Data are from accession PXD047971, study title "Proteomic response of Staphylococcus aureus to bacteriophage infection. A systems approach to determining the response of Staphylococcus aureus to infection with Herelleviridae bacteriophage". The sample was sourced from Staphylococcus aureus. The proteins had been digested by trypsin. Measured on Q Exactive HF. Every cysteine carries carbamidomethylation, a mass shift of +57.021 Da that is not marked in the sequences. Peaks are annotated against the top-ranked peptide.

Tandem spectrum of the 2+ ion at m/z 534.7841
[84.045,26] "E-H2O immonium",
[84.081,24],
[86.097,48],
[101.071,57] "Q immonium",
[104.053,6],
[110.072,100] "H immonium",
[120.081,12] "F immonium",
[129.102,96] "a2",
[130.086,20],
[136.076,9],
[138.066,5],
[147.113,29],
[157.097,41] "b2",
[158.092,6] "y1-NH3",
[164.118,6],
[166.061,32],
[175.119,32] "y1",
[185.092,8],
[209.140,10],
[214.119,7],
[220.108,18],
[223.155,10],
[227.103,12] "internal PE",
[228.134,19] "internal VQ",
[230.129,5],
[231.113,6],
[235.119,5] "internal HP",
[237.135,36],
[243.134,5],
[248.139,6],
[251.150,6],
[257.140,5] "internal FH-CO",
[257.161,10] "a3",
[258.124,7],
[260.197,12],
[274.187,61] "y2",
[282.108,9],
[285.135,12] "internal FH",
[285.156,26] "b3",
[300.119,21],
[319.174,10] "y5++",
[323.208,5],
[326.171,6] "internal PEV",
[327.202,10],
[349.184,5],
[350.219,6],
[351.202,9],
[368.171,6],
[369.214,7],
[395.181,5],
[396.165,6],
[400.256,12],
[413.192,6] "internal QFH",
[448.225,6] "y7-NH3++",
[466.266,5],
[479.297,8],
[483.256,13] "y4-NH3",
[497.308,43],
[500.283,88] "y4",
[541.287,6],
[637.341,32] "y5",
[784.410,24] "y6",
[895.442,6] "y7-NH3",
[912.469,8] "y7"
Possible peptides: {"GVQFHPEVR": "very strong, 99%"}
Modified residues: none; Molecular formula: C48H73N15O13; Mass error: +2.3 ppm; Intensity explained: 60%; Backbone bonds with an ion: 6 of 8; From protein: GMP synthase [glutamine-hydrolyzing] (guaA, P64296); Protein's organism: Staphylococcus aureus; Observed mass: 1067.554 Da; Stretches of unproven order: G1-V2, P6-E7